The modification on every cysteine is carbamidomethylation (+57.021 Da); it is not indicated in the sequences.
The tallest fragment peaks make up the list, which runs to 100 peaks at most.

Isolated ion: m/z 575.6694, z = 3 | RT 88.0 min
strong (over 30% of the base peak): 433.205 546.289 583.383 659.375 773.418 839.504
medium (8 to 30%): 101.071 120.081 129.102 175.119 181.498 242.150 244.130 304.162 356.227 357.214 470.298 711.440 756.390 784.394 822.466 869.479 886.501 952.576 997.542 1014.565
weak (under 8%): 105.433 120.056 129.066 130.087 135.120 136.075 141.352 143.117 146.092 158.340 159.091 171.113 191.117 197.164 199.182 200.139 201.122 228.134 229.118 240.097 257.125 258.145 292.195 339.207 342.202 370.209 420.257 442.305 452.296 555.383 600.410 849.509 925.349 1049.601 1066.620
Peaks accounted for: 175.119 is y1; 304.162 is y2; 433.205 is y3; 546.289 is y4; 659.375 is y5; 773.418 is y6; 886.501 is y7; 1014.565 is y8; 244.130 is b2; 357.214 is b3; 470.298 is b4; 583.383 is b5; 292.195 is b5++; 711.440 is b6; 356.227 is b6++; 839.504 is b7; 420.257 is b7++; 952.576 is b8; 1066.620 is b9; 756.390 is y6-NH3; 869.479 is y7-NH3; 997.542 is y8-NH3; 339.207 is b3-H2O; 822.466 is b7-NH3; 1049.601 is b9-NH3; 442.305 is a4; 555.383 is a5; 200.139 is LN-CO internal; 201.122 is DL-CO internal; 228.134 is LN internal; 229.118 is DL internal; 242.150 is LQ internal; 257.125 is QQ internal; 342.202 is DLL internal; 370.209 is LQQ internal; 101.071 is imm. Q
Candidate: KDLLLQQLNLLEER
Confidence in the match: 99%
Mods: none; Calculated mass: 1723.9832 Da; Mass error: +1.8 ppm; Bond coverage: 12 of 13; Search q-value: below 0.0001; Protein match: methionine--tRNA ligase (TGME49_289300, S8G878); Residues: 162-175; Organism: Toxoplasma gondii; Precursor neutral mass: 1723.986 Da; Order taken from the database: K1-D2

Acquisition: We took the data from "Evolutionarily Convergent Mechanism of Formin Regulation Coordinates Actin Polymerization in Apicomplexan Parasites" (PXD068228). The sample is from Toxoplasma gondii ME49. Protease for the digest: trypsin. Measured on Orbitrap Eclipse.